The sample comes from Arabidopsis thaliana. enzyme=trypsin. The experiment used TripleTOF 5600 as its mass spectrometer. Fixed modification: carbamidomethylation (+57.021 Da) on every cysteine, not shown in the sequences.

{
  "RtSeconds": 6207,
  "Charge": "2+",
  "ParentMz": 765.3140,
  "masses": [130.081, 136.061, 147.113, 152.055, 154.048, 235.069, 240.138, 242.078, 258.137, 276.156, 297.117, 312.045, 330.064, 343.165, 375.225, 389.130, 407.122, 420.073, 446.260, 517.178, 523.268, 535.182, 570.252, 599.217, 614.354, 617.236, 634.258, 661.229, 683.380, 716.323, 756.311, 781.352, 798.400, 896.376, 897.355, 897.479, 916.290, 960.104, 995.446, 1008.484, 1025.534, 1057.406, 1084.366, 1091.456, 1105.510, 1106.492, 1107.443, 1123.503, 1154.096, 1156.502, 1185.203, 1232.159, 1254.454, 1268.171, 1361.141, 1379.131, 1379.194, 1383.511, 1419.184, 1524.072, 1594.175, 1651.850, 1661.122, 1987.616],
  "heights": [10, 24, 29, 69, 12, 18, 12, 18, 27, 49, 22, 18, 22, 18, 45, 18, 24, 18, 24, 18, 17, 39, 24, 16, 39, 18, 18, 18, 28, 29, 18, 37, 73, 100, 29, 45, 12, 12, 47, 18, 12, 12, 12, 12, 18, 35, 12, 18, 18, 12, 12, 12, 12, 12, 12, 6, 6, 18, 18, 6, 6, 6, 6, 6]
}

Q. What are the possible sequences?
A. {"GDSM(+15.99)QVDS(+79.97)PAAVEK": 0.99}

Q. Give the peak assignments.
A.
y1	147.113
b3-H2O	242.078
y2	276.156
y3	375.225
b4	407.122
y4	446.260
b5-H2O	517.178
b5	535.182
b6-CH4SO	570.252
y6	614.354
b6	634.258
y7-H3PO4	683.380
p-H3PO4++	716.323
p-H2O++	756.311
y7	781.352
y8-H3PO4	798.400
y8	896.376
y9-H3PO4	897.479
b8	916.290
y9	995.446
y10-H3PO4	1025.534
b10	1084.366
y10-H2O	1105.510
y10-NH3	1106.492
y10	1123.503
b12-H3PO4	1156.502
b12	1254.454
b13	1383.511